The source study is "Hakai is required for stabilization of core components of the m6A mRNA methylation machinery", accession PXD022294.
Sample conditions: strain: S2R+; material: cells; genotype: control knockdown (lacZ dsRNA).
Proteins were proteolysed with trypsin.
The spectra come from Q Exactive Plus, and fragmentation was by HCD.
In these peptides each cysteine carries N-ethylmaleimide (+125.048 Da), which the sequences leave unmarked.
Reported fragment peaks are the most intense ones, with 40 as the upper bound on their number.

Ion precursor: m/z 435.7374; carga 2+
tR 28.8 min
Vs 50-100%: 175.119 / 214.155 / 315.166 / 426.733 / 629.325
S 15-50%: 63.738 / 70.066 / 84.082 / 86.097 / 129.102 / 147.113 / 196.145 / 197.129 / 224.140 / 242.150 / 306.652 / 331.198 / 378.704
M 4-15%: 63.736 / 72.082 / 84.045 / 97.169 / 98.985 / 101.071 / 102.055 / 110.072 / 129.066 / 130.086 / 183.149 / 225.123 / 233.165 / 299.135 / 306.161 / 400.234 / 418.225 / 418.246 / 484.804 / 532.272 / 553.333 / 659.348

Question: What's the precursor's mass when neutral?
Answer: 869.460 Da, which is the difference m/z − 1.00728 multiplied by 2.

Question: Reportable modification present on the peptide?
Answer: None to report.

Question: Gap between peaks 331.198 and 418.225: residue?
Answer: The difference is 87.027, which corresponds to serine (S), residue mass 87.032.

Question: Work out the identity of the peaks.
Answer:
- 147.113: y1 +K
- 331.198: y3 +PS
- 418.225: y4 +S
- 532.272: y5 +N
- 629.325: y6 +P
- 315.166: y6²⁺
- 242.150: b2 +QL
- 129.102: y1-H2O
- 130.086: y1-NH3
- 306.161: y6-H2O²⁺
- 306.652: y6-NH3²⁺
- 224.140: b2-H2O
- 225.123: b2-NH3
- 101.071: a1
- 214.155: a2
- 426.733: prec-H2O²⁺
- 299.135: internal PNS
- 70.066: imm. P
- 84.045: imm. Q-NH3
- 84.082: imm. K-NH3
- 86.097: imm. L/I

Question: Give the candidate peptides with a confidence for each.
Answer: QLPNSPSK
Match confidence: secure